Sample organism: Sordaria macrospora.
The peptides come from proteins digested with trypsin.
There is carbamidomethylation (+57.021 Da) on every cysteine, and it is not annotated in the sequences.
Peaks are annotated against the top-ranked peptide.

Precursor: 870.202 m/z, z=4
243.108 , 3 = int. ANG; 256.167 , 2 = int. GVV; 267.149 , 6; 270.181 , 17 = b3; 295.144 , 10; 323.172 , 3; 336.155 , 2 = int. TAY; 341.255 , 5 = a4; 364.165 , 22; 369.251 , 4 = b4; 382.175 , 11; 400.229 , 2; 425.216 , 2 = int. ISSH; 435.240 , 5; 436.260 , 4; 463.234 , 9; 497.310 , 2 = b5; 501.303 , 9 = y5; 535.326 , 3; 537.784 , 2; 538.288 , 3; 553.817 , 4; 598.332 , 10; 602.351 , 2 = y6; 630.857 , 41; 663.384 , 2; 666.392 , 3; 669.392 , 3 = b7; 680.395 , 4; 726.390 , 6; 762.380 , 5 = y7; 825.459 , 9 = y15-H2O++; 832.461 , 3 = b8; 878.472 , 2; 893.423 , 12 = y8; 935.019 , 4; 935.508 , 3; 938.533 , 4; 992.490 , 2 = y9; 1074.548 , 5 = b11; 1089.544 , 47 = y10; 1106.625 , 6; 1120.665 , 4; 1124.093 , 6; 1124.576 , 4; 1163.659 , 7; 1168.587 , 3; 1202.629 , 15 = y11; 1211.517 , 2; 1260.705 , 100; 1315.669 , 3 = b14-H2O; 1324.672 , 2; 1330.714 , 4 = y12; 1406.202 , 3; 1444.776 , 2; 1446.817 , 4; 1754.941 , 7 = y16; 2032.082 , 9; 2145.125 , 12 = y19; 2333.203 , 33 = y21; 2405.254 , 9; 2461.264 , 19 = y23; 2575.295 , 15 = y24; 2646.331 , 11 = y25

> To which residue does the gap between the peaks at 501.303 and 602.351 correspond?
With a residue mass of 101.048, threonine (T) matches the gap of 101.048.

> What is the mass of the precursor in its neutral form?
The calculation (m/z − 1.00728) × 4 returns 3476.779 Da.

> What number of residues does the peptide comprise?
The peptide has 33 residues.

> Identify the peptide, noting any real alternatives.
1. IGVVQTAYANGASTNYISSHLKLPVMCTPTGVK, probability 99%
Another precursor seems to contribute: FFSVPGPAIVQPTPQR (2+), giving b2 295.144, b3 382.175, y3 400.229, y5 598.332, y6 726.390, y11 1163.659, y12 1260.705, y14 1446.817